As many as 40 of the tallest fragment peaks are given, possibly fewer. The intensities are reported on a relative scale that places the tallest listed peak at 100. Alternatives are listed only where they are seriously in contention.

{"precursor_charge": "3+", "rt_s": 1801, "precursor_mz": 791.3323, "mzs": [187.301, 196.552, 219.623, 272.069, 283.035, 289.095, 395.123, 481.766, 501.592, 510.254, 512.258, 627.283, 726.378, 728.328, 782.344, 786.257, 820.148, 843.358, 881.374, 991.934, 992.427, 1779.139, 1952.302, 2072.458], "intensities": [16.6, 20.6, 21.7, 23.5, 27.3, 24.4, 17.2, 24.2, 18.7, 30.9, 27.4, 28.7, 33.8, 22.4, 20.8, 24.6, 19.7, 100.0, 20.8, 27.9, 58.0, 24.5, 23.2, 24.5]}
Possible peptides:
- QC(+57.02)TPPVTDAC(+57.02)DNAVDTDNHNK, strong, 90%
Mods: carbamidomethylation on C2 and carbamidomethylation on C10 | Chemical formula: C93H146N30O39S2 | Error: -2.3 ppm | Matched intensity: 53% | Order not shown by the fragments: Q1-C2, P4-V14, N18-K21
Identified fragments: 843.358 y7, 992.427 y18^2+i, 510.254 PPVTD internal, 627.283 y5, 991.934 y18^2, 512.258 y4, 289.095 b2, 272.069 b2-NH3, 728.328 y6, 881.374 b8-H2O

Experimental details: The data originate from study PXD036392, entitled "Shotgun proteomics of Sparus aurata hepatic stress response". Taxonomy: Sparus aurata. The proteins underwent trypsin digestion. Spectrometer: Q Exactive.